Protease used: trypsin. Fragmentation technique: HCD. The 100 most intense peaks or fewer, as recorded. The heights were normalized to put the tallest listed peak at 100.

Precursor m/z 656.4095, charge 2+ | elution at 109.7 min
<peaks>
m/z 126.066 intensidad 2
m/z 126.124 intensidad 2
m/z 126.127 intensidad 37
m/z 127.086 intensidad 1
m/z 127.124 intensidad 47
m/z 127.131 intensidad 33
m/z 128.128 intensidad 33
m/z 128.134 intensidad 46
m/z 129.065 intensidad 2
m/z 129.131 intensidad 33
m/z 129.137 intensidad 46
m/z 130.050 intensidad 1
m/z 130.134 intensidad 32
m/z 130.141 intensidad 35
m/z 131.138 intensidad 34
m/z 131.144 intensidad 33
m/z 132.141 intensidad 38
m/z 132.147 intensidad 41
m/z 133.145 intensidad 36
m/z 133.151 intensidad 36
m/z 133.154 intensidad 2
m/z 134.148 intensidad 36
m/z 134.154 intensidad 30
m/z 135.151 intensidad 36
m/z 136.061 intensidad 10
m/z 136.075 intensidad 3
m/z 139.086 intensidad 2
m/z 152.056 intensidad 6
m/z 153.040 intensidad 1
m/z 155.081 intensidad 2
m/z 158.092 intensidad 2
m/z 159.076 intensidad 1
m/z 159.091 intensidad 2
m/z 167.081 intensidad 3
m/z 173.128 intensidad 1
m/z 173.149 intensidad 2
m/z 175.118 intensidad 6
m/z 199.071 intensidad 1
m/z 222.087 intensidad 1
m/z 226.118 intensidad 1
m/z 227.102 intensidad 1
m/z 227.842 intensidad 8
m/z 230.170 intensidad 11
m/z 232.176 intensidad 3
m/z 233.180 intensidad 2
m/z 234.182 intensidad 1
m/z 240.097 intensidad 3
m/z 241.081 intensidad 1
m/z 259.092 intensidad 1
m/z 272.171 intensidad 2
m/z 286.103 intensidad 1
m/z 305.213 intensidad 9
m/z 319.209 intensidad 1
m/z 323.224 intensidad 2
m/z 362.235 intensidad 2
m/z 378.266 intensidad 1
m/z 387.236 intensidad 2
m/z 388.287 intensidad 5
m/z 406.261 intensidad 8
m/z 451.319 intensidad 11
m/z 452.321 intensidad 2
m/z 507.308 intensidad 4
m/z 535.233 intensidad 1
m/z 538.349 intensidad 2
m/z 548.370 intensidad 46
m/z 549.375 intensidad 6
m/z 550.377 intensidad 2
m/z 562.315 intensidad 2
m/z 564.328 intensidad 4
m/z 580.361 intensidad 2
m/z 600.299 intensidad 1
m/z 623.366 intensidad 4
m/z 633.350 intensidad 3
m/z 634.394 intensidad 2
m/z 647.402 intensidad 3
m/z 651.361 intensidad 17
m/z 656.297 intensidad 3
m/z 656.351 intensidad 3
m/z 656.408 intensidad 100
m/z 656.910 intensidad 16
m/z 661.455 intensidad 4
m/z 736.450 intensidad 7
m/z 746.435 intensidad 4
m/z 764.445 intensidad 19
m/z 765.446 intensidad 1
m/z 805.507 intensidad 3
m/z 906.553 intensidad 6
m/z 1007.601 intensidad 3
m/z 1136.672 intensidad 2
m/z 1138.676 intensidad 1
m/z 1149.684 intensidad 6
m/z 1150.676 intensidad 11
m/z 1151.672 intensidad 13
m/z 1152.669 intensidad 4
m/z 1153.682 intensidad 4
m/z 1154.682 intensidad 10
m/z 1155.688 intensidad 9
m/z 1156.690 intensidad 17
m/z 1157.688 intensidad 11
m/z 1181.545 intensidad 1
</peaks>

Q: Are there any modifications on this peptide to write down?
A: Yes. What should be reported: a TMTpro tag on the N-terminus and a TMTpro tag on K7.

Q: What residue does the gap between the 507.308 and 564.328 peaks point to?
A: The residue matching the gap of 57.020 is glycine (G), residue mass 57.021.

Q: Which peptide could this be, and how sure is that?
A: [TMTpro]-TTGSLPK[TMTpro] (prob. 0.99)

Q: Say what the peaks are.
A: tag reporter = 126.124, tag reporter = 126.127, tag reporter = 127.124, tag reporter = 127.131, tag reporter = 128.128, tag reporter = 128.134, tag reporter = 129.131, tag reporter = 129.137, tag reporter = 130.134, tag reporter = 130.141, tag reporter = 131.138, tag reporter = 131.144, tag reporter = 132.141, tag reporter = 132.147, tag reporter = 133.145, tag reporter = 133.151, tag reporter = 133.154, tag reporter = 134.148, tag reporter = 134.154, tag reporter = 135.151, tag ion = 305.213, a(1) = 378.266, b(1) = 406.261, y(1) = 451.319, y(1) isotope = 452.321, b(2) = 507.308, y(2) = 548.370, y(2) isotope = 549.375, y(2) 2nd isotope = 550.377, b(3) = 564.328, a(4) = 623.366, b(4)-18 = 633.350, p-18(2+) = 647.402, b(4) = 651.361, p(2+) = 656.408, p(2+) isotope = 656.910, y(3) = 661.455, a(5) = 736.450, b(5)-18 = 746.435, b(5) = 764.445, b(5) isotope = 765.446, y(5) = 805.507, y(6) = 906.553

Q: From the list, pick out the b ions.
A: b1, b2, b3, b4 and b5.

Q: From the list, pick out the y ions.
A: y1, y2, y3, y5 and y6.

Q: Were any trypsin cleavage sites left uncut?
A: Missed cleavages: none.

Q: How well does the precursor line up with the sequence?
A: We calculate m/z 656.4100, so the error is -0.8 ppm.